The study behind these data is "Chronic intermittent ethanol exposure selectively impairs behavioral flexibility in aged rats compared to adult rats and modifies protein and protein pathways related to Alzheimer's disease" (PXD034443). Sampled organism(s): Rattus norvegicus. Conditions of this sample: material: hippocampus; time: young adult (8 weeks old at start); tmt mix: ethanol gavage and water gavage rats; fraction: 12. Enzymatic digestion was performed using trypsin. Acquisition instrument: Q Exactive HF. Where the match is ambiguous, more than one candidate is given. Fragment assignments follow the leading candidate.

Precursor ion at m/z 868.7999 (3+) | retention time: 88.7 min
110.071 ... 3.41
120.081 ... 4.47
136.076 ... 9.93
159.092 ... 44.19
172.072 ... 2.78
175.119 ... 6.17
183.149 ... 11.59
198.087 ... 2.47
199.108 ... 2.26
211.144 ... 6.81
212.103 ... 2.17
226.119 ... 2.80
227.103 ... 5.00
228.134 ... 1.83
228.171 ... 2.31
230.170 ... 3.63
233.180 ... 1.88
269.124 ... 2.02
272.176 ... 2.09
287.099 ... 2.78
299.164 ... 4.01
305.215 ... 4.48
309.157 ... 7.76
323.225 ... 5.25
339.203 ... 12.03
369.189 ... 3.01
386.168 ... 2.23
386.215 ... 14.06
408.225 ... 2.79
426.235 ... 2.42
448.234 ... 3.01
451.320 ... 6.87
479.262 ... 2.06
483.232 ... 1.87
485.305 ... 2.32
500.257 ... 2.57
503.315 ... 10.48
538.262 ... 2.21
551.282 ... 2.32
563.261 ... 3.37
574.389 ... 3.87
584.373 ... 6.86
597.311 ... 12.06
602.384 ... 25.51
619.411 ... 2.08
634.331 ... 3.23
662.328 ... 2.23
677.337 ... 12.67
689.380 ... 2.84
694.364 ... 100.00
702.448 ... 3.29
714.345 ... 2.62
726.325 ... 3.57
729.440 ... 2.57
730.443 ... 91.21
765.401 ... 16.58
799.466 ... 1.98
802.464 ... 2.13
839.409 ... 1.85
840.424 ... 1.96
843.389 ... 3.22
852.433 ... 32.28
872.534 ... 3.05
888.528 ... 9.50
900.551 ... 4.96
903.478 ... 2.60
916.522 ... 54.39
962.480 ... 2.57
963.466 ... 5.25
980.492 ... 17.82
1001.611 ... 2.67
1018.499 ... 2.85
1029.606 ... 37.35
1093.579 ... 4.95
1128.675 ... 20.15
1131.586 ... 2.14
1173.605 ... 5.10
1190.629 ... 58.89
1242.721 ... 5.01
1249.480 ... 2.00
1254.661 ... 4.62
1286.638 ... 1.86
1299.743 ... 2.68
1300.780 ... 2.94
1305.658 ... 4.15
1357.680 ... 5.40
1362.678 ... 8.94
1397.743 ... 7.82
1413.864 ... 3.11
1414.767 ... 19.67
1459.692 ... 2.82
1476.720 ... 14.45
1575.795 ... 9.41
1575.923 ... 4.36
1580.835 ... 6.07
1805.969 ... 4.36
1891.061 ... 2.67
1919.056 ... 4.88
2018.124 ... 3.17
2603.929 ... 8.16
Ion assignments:
159.092 → imm(W)
172.072 → NG internal
175.119 → y1
183.149 → PL-CO internal
211.144 → PL internal
212.103 → PN internal
228.134 → VQ internal
287.099 → NGD internal
305.215 → cleaved tag
309.157 → PPN internal
339.203 → PLQ internal
369.189 → y3-NH3
386.168 → VNGD internal
386.215 → y3
426.235 → PLQS internal
483.232 → y4-NH3
485.305 → b2-H2O
500.257 → y4
503.315 → b2
574.389 → a3
584.373 → b3-H2O
597.311 → y5
602.384 → b3
677.337 → y6-NH3
694.364 → y6
702.448 → a4
730.443 → b4
765.401 → y7
852.433 → y8
888.528 → a5
916.522 → b5
962.480 → y9-H2O
963.466 → y9-NH3
980.492 → y9
1001.611 → a6
1029.606 → b6
1093.579 → y10
1128.675 → b7
1173.605 → y11-NH3
1190.629 → y11
1242.721 → b8
1299.743 → b9
1305.658 → y12
1362.678 → y13
1397.743 → b10-NH3
1414.767 → b10
1459.692 → y14-NH3
1476.720 → y14
1575.795 → y15
Ranked matches:
#1 [+304.2071]-PTVQWLVNGDPLQSAPPNPNR [99%]
Elemental formula: C110[13C]7H183N31[15N]2O34
Theoretical neutral mass: 2603.3781 Da
Share of listed intensity explained: 81%
Bonds covered: 18 of 20
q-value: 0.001
Protein: Neurofascin (Nfasc, P97685)
Protein positions: 366-386
Protein's organism: Rattus norvegicus
Neutral mass: 2603.378 Da